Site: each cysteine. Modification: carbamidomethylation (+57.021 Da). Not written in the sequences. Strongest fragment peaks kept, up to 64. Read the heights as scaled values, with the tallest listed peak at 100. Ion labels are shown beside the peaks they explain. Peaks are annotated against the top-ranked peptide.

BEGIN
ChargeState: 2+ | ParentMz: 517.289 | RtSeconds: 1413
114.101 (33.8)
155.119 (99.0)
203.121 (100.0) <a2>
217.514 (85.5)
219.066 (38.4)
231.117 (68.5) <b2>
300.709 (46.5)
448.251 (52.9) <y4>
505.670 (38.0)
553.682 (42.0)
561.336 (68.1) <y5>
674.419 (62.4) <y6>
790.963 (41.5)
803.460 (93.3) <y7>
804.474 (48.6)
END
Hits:
#1 VMEIISSVR (high, 99%)
Chemical formula: C44H80N12O14S | Theoretical neutral mass: 1032.5638 Da | Species: Anncaliia algerae | Observed mass: 1032.563 Da

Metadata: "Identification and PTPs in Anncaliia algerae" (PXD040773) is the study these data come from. Sample species: Anncaliia algerae. The study sought new polar tube proteins of the microsporidian Anncaliia algerae. Polar tubes were purified from germinated spores, and their proteins were extracted in three ways (total extract, SDS extract, and sequential SDS then DTT extract) and identified by LC-MS/MS. Recorded for this sample: material: purified polar tubes from germinated spores; extract: sequential extract: 2.5% SDS, then 2.5% SDS with 100 mM DTT. Peptides were generated by digestion with trypsin. These are HCD spectra acquired on Q Exactive HF.